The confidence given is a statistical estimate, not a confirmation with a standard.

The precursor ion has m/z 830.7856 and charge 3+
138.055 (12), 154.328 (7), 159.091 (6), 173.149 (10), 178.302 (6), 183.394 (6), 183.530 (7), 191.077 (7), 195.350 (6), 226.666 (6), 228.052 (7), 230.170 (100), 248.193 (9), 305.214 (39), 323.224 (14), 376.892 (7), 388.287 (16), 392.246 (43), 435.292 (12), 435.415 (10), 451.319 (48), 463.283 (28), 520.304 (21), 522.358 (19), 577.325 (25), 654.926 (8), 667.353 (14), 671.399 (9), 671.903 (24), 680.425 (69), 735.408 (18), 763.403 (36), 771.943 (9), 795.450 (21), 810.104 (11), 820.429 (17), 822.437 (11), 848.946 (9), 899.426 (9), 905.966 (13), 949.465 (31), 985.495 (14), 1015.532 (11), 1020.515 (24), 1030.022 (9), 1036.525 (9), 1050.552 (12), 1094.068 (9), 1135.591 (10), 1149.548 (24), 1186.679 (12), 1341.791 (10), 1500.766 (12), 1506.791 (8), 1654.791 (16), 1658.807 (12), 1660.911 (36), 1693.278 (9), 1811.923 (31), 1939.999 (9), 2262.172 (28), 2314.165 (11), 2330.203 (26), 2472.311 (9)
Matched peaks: 451.319 is y1 +K[+304.2071], 522.358 is y2 +A, 680.425 is y4 +GT, 795.450 is y5 +D, 1341.791 is y8 +GGK[+304.2071], 671.399 is y8^2, 392.246 is b1 +[+304.2071]-S, 463.283 is b2 +A, 520.304 is b3 +G, 577.325 is b4 +G, 763.403 is b5 +W, 820.429 is b6 +G, 949.465 is b7 +E, 1020.515 is b8 +A, 1149.548 is b9 +E, 905.966 is b13^2, 435.292 is a2, 735.408 is a5, 159.091 is imm. W, 305.214 is cleaved tag
Proposed peptide: [+304.2071]-SAGGWGEAEGGK[+304.2071]DGTAK[+304.2071] 99%
Theoretical neutral mass: 2489.3332 Da; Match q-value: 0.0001; Protein's organism: Mus musculus

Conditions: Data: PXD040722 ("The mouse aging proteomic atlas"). Biological source: Mus musculus. The digest was prepared with trypsin. The measurements were made on Orbitrap Fusion Lumos.